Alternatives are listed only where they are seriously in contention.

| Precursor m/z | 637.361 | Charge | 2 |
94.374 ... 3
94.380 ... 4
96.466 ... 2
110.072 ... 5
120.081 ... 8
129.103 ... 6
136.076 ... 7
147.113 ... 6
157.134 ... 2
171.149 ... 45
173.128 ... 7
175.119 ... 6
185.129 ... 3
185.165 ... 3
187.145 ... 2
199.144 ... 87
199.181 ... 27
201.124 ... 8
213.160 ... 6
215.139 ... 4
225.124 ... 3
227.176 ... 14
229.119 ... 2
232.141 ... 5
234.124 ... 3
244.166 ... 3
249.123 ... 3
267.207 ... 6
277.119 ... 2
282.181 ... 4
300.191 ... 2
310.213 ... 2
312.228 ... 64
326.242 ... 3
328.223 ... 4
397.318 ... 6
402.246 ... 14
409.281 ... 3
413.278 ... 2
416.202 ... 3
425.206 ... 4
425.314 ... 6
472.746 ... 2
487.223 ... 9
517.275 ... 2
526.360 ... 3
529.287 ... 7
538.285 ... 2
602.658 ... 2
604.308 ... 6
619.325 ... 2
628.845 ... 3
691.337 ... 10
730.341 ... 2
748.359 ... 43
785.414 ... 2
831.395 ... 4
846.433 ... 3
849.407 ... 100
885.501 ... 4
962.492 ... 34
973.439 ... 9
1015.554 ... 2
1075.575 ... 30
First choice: VVLITGSSDGIGR (confidence 99%)
Modified residues: none; Protein: Cytochrome P450 (WBGene00116554, A0A8R1UG89); Residues: 985-997; Residues whose order the peaks leave open: G10-I11
Assigned peaks: 849.407 y9; 199.144 b2; 312.228 b3; 171.149 a2; 748.359 y8; 962.492 y10; 1075.575 y11; 199.181 LI-CO internal; 227.176 LI internal; 402.246 y4; 691.337 y7; 529.287 y11-H2O^2; 604.308 y6; 213.160 VL internal; 425.314 b4; 175.119 y1; 397.318 a4; 232.141 y2; 215.139 IT internal; 328.223 LIT internal; 425.206 y9^2; 831.395 y9-H2O; 185.165 VL-CO internal; 628.845 precursor-NH3^2; 526.360 b5; 326.242 VLI internal; 416.202 y9-H2O^2; 472.746 y10-H2O^2; 310.213 LIT-H2O internal; 517.275 y5; 538.285 y11^2; 730.341 y8-H2O; 187.145 IT-CO internal

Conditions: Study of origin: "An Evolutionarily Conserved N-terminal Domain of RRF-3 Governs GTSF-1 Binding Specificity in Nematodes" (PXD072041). Organisms in this study: Caenorhabditis briggsae and Pristionchus pacificus. The study tests whether the nematode GTSF-1 binds the RNA-dependent RNA polymerase RRF-3, rather than PIWI, across nematode species, and maps the binding domain. Immunoprecipitation with mass spectrometry of GTSF-1 from gravid adult lysates of C. briggsae and P. pacificus was compared with rabbit IgG control pull-downs or gtsf-1 deletion animals, with 4 biological replicates. Conditions of this sample: material: whole animals (gravid adults); genotype: wild type; treatment: IgG control (rabbit IgG); time: adult; extract: immunoprecipitation. Peptides were produced with trypsin as the protease. Peptides were fragmented with HCD and the spectra were recorded on Q Exactive Plus.